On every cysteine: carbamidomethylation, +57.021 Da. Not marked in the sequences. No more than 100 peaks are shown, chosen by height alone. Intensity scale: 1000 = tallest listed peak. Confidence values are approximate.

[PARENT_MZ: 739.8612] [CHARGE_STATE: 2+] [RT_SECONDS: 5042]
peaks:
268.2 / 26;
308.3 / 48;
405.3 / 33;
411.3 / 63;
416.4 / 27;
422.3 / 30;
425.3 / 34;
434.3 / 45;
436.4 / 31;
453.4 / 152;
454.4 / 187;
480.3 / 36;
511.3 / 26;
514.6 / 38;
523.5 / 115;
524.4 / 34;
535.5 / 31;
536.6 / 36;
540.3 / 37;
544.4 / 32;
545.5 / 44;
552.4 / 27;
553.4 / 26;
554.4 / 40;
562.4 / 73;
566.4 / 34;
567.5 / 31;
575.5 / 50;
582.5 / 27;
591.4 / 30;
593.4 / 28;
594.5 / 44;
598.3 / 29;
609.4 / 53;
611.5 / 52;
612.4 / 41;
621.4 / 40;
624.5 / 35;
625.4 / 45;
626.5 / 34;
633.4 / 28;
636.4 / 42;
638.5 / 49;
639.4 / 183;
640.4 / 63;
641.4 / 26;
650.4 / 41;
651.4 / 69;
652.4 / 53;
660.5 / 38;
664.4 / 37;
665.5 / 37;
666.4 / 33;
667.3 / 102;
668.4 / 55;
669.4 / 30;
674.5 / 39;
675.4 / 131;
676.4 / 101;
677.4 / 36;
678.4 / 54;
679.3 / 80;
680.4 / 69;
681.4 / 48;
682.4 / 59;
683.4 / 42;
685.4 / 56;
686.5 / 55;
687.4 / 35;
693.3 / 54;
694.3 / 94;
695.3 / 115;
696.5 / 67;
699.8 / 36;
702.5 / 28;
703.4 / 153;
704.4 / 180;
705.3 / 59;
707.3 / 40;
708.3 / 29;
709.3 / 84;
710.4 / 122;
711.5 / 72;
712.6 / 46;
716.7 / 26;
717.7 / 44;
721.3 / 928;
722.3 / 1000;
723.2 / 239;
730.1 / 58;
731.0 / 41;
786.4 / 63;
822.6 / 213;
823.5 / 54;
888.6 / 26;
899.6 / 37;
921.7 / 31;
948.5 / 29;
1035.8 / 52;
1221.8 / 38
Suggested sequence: EQGENVFLQATDK
Confidence: fairly confident
PTMs: none; Mass error: +2.0 ppm; Share of listed intensity explained: 11%; Bond coverage: 4 of 12; Protein: Complement C1q subcomponent subunit B (C1QB, P02746); Position in protein: 217-229; Taxon: Homo sapiens; Precursor neutral mass: 1477.708 Da; Termini: one end was not made by the enzyme; Residues whose order the peaks leave open: E1-V6, A10-K13
Fragment ions: 434.3 y4, 540.3 b5-H2O, 562.4 y5, 639.4 b6-H2O, 675.4 y6, 786.4 b7-H2O, 822.6 y7, 823.5 y7 M+1, 899.6 b8-H2O

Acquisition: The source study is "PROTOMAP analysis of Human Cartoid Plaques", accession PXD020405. Sampled organism(s): Homo sapiens. Sample conditions: material: carotid atherosclerotic plaque tissue; clinical group: carotid atherosclerosis; method: SDS-PAGE in-gel tryptic digest, label-free LC-MS/MS; fraction: gel band 17. The enzyme used for digestion was trypsin. Acquired with CID fragmentation. Fragments were measured at unit resolution, so match them within 0.5 m/z.